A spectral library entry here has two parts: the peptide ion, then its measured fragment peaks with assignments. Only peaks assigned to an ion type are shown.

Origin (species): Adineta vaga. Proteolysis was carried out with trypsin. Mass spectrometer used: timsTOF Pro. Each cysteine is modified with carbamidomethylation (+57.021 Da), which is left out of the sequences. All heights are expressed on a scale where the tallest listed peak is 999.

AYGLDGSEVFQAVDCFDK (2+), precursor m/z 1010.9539
[235.108, 60] "b2", [292.129, 298] "b3", [373.174, 58] "LDGS internal", [377.217, 225] "a4", [405.215, 165] "b4", [409.208, 208] "y3",
[449.203, 97] "YGLD internal", [492.247, 61] "a5", [502.232, 60] "b5-H2O", [520.241, 468] "b5", [569.239, 413] "y4", [577.261, 99] "b6",
[646.285, 191] "b7-H2O", [664.295, 213] "b7", [684.266, 999] "y5", [765.338, 88] "a8", [775.322, 230] "b8-H2O", [783.334, 640] "y6",
[793.335, 475] "b8", [854.370, 673] "y7", [864.410, 86] "a9", [874.396, 161] "b9-H2O", [884.892, 62] "y16-H2O 2+", [892.404, 542] "b9",
[965.410, 161] "y8-NH3", [975.438, 81] "y17 2+", [982.428, 476] "y8", [1001.948, 230] "precursor-H2O 2+", [1039.472, 216] "b10", [1129.495, 759] "y9",
[1167.535, 113] "b11", [1228.564, 240] "y10", [1337.650, 75] "b13", [1357.606, 179] "y11", [1444.653, 68] "y12", [1501.663, 64] "y13",
[1502.664, 73] "y13 isotope"
Chance of being right: 0.99

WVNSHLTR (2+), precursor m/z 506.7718
[258.159, 185] "a2", [276.167, 55] "y2", [307.179, 17] "y5 2+", [339.142, 56] "NSH internal", [389.252, 101] "y3", [400.197, 25] "b3",
[413.733, 57] "y7 2+", [452.225, 52] "NSHL internal", [498.258, 285] "precursor-NH3 2+", [509.280, 25] "y4-NH3", [526.312, 152] "y4", [595.329, 24] "y5-H2O",
[596.316, 14] "y5-NH3", [606.282, 17] "b5-H2O", [613.344, 305] "y5", [624.286, 19] "b5", [709.376, 83] "y6-H2O", [710.360, 115] "y6-NH3",
[720.345, 23] "b6-NH3", [727.385, 999] "y6", [737.373, 15] "b6", [809.426, 55] "y7-NH3", [826.453, 411] "y7"
Chance of being right: 0.99

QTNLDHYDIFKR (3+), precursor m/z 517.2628
[282.188, 96] "y4 2+", [327.129, 177] "b3-NH3", [346.163, 157] "b6-H2O 2+", [439.231, 104] "b4-H2O", [450.283, 463] "y3", [474.581, 97] "y11 3+",
[480.224, 181] "NLDH internal", [489.763, 130] "y7 2+", [511.259, 350] "precursor-H2O 3+", [511.594, 999] "precursor-NH3 3+", [531.184, 108] "DHYD internal", [538.268, 129] "y8-H2O 2+",
[547.277, 607] "y8 2+", [547.780, 713] "y8 2+ isotope", [554.262, 464] "b5-H2O", [563.367, 512] "y4", [603.813, 264] "y9 2+", [604.318, 296] "y9 2+ isotope",
[660.839, 561] "y10 2+", [678.393, 677] "y5", [691.317, 219] "b6-H2O", [711.366, 122] "y11 2+", [841.455, 515] "y6", [1093.539, 103] "y8"
Chance of being right: 0.99

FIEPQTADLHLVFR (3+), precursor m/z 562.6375
[230.114, 69] "QT internal", [233.164, 294] "a2", [261.158, 89] "b2", [322.186, 246] "y2", [362.208, 72] "a3", [390.201, 79] "b3",
[392.746, 130] "y6 2+", [421.255, 225] "y3", [432.908, 184] "y11 3+", [475.923, 84] "y12 3+", [485.779, 160] "y8 2+", [513.231, 241] "PQTAD internal",
[534.339, 480] "y4", [536.305, 188] "y9 2+", [591.332, 193] "y10-H2O 2+", [591.818, 514] "y10-NH3 2+", [600.330, 246] "y10 2+", [640.356, 94] "y11-NH3 2+",
[648.858, 999] "y11 2+", [671.401, 757] "y5", [704.375, 483] "y12-H2O 2+", [784.481, 617] "y6", [899.512, 453] "y7", [970.546, 611] "y8",
[1054.577, 94] "y9-NH3", [1071.591, 583] "y9", [1182.632, 116] "y10-NH3"
Chance of being right: 0.99

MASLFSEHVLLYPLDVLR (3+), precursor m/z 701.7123
[203.086, 96] "b2", [326.170, 50] "PLD internal", [356.726, 200] "y6 2+", [387.273, 62] "y3", [438.250, 57] "y7 2+", [502.297, 131] "y4",
[558.276, 84] "b10 2+", [605.824, 72] "b11-H2O 2+", [614.817, 97] "b11 2+", [615.385, 61] "y5", [712.436, 999] "y6", [850.970, 246] "y14 2+",
[851.477, 403] "y14 2+ isotope", [875.503, 413] "y7", [951.028, 624] "y16 2+", [986.547, 157] "y17 2+", [988.591, 167] "y8", [1101.670, 74] "y9",
[1115.556, 158] "b10", [1228.630, 53] "b11"
Chance of being right: 0.99